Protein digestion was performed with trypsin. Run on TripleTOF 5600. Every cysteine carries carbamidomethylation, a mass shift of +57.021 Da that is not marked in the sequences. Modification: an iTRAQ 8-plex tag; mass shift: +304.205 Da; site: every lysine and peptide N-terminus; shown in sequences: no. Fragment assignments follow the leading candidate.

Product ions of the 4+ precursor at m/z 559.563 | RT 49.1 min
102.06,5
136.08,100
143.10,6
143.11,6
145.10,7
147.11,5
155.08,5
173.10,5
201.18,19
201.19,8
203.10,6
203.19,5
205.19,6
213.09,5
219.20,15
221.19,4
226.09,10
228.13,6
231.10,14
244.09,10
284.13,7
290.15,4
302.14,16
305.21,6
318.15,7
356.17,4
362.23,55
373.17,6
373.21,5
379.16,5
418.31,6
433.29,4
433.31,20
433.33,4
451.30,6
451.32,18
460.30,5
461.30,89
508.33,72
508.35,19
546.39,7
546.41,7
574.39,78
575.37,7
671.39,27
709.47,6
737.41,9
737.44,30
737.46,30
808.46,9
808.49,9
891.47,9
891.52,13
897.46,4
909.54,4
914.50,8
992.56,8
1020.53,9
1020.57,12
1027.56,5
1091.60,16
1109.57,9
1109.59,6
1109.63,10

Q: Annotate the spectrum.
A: 451.32: y1 +K; 508.33: y2 +G; 671.39: y3 +Y; 914.50: y5 +NE; 1027.56: y6 +L; 362.23: b1 +G; 461.30: b2 +V; 574.39: b3 +L; 737.46: b4 +Y; 808.49: b5 +A; 909.54: b6 +T; 1109.63: b8 +EA; 897.46: y5-NH3; 891.52: b6-H2O; 1020.57: b7-H2O; 1091.60: b8-H2O; 433.31: a2; 546.39: a3; 203.10: internal-TE-CO; 228.13: internal-LN; 231.10: internal-TE; 244.09: internal-NE; 302.14: internal-ATE; 373.17: internal-ATEA; 136.08: imm(Y)

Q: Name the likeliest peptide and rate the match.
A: GVLYATEAVLNEYGK [99%]